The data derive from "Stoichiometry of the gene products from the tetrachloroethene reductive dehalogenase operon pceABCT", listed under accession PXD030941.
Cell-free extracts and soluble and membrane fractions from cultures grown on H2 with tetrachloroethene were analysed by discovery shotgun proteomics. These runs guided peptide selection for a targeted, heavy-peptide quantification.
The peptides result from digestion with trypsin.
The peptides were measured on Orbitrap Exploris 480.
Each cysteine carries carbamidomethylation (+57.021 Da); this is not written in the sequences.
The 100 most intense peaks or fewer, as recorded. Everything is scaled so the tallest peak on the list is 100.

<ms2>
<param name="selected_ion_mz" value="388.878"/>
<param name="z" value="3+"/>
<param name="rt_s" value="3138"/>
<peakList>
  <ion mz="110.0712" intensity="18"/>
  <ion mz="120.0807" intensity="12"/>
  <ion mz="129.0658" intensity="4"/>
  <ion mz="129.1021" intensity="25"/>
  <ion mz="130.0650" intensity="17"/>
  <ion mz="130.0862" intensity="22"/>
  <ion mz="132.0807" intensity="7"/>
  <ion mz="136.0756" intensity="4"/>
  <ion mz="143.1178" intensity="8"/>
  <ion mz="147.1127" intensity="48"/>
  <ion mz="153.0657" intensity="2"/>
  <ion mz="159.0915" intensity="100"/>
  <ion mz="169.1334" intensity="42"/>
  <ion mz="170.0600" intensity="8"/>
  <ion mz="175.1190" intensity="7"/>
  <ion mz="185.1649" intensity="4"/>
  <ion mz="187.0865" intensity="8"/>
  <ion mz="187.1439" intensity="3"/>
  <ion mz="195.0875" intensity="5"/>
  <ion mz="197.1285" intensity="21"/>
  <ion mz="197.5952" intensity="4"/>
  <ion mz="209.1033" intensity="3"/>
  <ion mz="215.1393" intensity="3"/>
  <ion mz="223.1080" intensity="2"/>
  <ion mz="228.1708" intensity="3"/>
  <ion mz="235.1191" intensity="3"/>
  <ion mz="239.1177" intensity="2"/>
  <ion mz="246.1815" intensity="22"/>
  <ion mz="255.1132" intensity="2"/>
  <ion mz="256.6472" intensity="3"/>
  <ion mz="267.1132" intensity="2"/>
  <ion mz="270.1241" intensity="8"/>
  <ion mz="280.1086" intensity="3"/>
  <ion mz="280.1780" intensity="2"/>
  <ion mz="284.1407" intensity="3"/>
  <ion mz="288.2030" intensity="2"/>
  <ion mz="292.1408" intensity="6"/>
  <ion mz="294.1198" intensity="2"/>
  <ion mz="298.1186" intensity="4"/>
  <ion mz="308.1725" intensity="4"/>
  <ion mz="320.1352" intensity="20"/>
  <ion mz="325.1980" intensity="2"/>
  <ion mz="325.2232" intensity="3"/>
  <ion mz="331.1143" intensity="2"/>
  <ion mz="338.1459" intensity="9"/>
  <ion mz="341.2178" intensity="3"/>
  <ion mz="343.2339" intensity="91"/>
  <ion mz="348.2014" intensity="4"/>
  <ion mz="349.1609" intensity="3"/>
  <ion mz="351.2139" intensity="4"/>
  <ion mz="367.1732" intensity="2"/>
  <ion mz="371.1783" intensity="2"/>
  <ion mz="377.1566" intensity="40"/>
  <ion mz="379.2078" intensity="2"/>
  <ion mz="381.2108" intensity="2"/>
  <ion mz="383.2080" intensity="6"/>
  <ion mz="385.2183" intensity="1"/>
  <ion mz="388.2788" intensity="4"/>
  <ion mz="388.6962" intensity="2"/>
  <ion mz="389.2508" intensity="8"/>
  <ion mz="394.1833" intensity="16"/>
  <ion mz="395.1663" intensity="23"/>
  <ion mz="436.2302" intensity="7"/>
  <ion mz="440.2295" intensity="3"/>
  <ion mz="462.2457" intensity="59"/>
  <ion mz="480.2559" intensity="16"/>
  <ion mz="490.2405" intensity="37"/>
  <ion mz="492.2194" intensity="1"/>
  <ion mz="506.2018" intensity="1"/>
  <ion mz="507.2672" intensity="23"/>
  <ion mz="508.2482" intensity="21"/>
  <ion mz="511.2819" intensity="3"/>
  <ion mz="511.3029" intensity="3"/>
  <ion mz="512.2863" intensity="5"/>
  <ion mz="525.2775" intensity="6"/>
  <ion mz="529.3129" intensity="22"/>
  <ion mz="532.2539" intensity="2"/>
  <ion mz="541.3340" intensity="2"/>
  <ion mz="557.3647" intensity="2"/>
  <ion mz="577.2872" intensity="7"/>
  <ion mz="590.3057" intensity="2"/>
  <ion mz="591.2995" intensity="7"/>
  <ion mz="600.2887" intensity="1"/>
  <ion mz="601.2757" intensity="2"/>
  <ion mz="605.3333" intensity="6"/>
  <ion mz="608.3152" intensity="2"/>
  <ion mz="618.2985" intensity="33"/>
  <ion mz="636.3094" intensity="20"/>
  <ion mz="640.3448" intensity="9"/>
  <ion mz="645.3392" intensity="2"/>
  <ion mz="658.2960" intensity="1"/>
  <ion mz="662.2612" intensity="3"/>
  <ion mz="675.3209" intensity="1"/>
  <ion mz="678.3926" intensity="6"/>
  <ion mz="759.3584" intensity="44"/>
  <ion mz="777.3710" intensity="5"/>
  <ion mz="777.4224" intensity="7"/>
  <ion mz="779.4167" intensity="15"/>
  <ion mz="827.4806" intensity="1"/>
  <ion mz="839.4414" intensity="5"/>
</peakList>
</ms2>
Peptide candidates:
1. EAHGIQWPVK | 0.99
Elemental formula: C54H81N15O14 | Monoisotopic mass: 1163.6087 Da | Intensity explained: 64% | Cleavages seen: 7 of 9 | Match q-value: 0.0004 | Measured neutral mass: 1163.612 Da | Order not shown by the fragments: E1-H3
Peaks accounted for: imm H at 110.0712; y1-H2O at 129.1021; y1-NH3 at 130.0862; y1 at 147.1127; imm W at 159.0915; PV-CO internal at 169.1334; HG internal at 195.0875; PV internal at 197.1285; AH internal at 209.1033; y2-H2O at 228.1708; y2 at 246.1815; y4-NH3 2+ at 256.6472; WP internal at 284.1407; HGI internal at 308.1725; b3-H2O at 320.1352; y3-H2O at 325.2232; b3 at 338.1459; y3 at 343.2339; a4 at 367.1732; b4-H2O at 377.1566; AHGI internal at 379.2078; WPV internal at 383.2080; b4 at 395.1663; HGIQ internal at 436.2302; a5 at 480.2559; b5-H2O at 490.2405; b5 at 508.2482; y4-H2O at 511.3029; y4-NH3 at 512.2863; IQWP internal at 525.2775; y4 at 529.3129; a6 at 608.3152; b6-H2O at 618.2985; b6 at 636.3094; y5-NH3 at 640.3448; y7 at 827.4806